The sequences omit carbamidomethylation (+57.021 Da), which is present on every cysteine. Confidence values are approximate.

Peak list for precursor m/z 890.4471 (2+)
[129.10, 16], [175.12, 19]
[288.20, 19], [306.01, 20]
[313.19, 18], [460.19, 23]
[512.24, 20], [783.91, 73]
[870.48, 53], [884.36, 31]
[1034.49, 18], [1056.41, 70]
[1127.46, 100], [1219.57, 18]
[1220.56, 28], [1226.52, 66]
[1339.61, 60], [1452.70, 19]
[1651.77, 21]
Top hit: KAQILVAGDNFGCGSSR
Match confidence: 0.99
Theoretical neutral mass: 1778.8734 Da | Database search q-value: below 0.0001 | Protein match: 3-isopropylmalate dehydratase small subunit (leuD, Q579A4) | Protein positions: 67-83 | Stretches of unproven order: A2-Q3, G8-D9, N10-S16
Peaks accounted for:
- 175.12: y_1 +R
- 884.36: y_8
- 1056.41: y_10 +GD
- 1127.46: y_11 +A
- 1226.52: y_12 +V
- 1339.61: y_13 +L
- 1452.70: y_14 +I
- 1651.77: y_16 +AQ
- 313.19: internal AQI

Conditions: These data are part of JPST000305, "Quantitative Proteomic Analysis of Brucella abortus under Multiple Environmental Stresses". Organism(s): Brucella abortus. Recorded for this sample: strain: 104-M; material: cells. Proteins were proteolysed with trypsin. The spectra were recorded on Q Exactive.